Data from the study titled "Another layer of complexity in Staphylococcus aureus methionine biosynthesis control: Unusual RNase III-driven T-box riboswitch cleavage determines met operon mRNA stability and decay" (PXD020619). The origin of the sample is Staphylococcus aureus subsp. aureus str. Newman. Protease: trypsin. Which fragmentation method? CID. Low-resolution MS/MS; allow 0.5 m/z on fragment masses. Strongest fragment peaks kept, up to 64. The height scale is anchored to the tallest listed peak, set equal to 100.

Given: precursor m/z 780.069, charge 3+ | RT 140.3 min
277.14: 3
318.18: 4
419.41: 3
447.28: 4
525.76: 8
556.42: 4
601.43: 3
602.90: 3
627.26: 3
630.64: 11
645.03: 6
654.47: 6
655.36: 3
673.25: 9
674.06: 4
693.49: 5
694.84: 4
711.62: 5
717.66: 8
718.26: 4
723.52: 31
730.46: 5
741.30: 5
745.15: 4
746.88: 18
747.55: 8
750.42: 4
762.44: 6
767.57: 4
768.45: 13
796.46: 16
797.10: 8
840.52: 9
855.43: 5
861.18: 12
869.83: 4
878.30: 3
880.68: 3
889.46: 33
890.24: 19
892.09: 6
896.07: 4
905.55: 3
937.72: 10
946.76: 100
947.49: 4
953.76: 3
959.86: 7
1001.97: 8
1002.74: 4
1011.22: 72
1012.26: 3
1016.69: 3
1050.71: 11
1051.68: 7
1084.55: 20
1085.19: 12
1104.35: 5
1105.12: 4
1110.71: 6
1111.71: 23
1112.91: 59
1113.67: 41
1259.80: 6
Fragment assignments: 946.76: y15++; 1011.22: y16++ or b17++; 1112.91: y18++; 889.46: y14++; 723.52: y17+++ or y5-H2O; 1084.55: y17++; 746.88: y11++; 796.46: y12++; 861.18: y13++; 1050.71: y8; 937.72: b16++ or y15-H2O++; 840.52: y6; 673.25: y10++; 717.66: y17-H2O+++; 1051.68: y8 M+1; 645.03: b11++; 693.49: b12++; 730.46: b7-NH3; 447.28: b4; 953.76: y7; 601.43: b6-NH3
Top candidate: LGFENGEVFR[Label:13C(6)15N(4)]EPLVEFFYK[Label:13C(6)15N(2)]
Estimated confidence: very strong
Chemical formula: C100[13C]12H158N18[15N]6O30; Calculated mass: 2337.1800 Da; Bonds covered: 11 of 18; Observed mass: 2337.185 Da; Stretches of unproven order: F3-E4, R10-E11, V14-K19